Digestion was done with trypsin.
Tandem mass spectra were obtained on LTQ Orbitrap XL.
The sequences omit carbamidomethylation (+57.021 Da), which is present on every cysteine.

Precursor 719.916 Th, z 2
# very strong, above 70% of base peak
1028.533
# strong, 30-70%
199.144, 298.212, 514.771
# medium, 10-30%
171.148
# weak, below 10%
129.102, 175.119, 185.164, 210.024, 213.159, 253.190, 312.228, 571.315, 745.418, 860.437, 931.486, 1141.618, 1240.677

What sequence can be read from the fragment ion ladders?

With a charge of 2+, the precursor at m/z 719.916 amounts to 1437.817 Da as a neutral molecule.

y fragments, read from the C-terminus, starting with one water and one proton (19.018):
y1 175.119: +156.101 = R
y 745.418: +570.299 = a gap (residues unknown)
y 860.437: +115.019 = D
y 931.486: +71.049 = A
y 1028.533: +97.047 = P
y 1141.618: +113.085 = L/I
y 1240.677: +99.059 = V
Delta (MH+ - last y): 198.15 = tentatively V + V

In the b series, reading runs from the N-terminus and begins at a proton (1.007):
b2 199.144: +198.137 = tentatively V + V
b3 298.212: +99.068 = V

Result: [gap 198.137]VLPAD[gap 570.299]R, incomplete where a mass is shown. L is written for L/I.

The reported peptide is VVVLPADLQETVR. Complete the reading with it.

Gap 198.137 -> VV (198.137)
Gap 570.299 -> LQETV (570.301)
Calculated mass 1437.819 Da; observed 1437.817 Da.

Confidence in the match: 0.99
Matched peaks:
171.15  a2+
175.12  y1+
185.16  int(VL-CO)
199.14  b2+
213.16  int(VL)
298.21  b3+
312.23  int(VVL)
514.77  y9++
571.32  y10++
745.42  y6+
860.44  y7+
931.49  y8+
1028.53  y9+
1141.62  y10+
1240.68  y11+